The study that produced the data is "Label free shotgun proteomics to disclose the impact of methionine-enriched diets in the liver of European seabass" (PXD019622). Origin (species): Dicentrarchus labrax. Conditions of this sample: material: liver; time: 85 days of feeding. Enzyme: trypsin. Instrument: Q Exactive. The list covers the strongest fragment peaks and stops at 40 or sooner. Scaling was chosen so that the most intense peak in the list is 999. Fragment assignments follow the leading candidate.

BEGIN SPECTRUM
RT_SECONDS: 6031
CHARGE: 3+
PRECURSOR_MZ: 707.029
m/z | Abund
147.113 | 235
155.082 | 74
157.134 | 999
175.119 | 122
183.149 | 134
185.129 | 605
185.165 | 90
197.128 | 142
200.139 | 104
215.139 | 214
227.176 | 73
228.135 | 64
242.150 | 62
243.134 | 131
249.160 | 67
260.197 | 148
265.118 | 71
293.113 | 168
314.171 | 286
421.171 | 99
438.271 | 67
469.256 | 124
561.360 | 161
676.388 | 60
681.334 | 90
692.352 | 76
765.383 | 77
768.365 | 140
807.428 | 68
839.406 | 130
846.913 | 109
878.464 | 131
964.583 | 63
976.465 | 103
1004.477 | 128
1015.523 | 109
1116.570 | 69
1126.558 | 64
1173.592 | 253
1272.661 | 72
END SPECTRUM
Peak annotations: 147.11 = y1 +K | 260.20 = y2 +L | 561.36 = y5 +STL | 676.39 = y6 +D | 807.43 = y7 +M | 878.46 = y8 +A | 1015.52 = y9 +H | 1116.57 = y10 +T | 1173.59 = y11 +G | 1272.66 = y12 +V | 765.38 = y14^2 +EQ | 846.91 = y15^2 +Y | 185.13 = b2 +AI | 314.17 = b3 +E | 692.35 = y13-17^2 | 157.13 = a2 | 197.13 = internal TL-18 | 200.14 = internal QV-28 | 215.14 = internal TL | 227.18 = internal LL | 228.14 = internal QV | 243.13 = internal IE | 265.12 = internal YE-28 | 293.11 = internal YE | 421.17 = internal YEQ
Peptide: AIEIYEQVGTHAMDSTLLK [almost certain]
Mods: none
Calculated monoisotopic mass: 2118.0667 Da
Intensity explained: 76%
Neutral mass: 2118.065 Da
Stretches of unproven order: A1-I2, E6-Q7, S15-L17